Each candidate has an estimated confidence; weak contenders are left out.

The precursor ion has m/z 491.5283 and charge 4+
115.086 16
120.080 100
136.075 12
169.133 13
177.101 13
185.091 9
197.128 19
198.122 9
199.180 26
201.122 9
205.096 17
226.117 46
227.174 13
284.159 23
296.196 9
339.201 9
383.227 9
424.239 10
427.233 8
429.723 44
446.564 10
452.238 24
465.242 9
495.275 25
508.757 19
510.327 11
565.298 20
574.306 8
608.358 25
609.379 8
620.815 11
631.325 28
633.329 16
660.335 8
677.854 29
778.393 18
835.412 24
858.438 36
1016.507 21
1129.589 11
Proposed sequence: LLSPVVPQISAPQSNKER [90%]
Theoretical neutral mass: 1962.0898 Da
Share of listed intensity explained: 44%
Cleavages seen: 8 of 17
Order taken from the database: S3-V5, P7-Q8, P12-Q13, S14-R18
Fragment matches:
- 199.18: a2
- 227.17: b2
- 284.16: internal SPV
- 296.20: b3-H2O
- 339.20: internal PQI
- 383.23: internal SPVV
- 429.72: y7(2+)
- 452.24: y12(3+)
- 465.24: y8(2+)
- 508.76: y9(2+)
- 510.33: b5
- 565.30: y10(2+)
- 620.82: y11-NH3(2+)
- 633.33: y5
- 677.85: y12(2+)
- 858.44: y7
- 1016.51: y9
- 1129.59: y10

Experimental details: In terms of species, the sample is from Homo sapiens. Sample conditions: extract: whole proteome; method: triplex SILAC (light/medium/heavy), basic reversed-phase fractionation, Q Exactive; silac mix: light lenalidomide 1 uM, medium lenalidomide 10 uM, heavy DMSO; fraction: 20. The sample was digested using trypsin. Peptides were fragmented with HCD.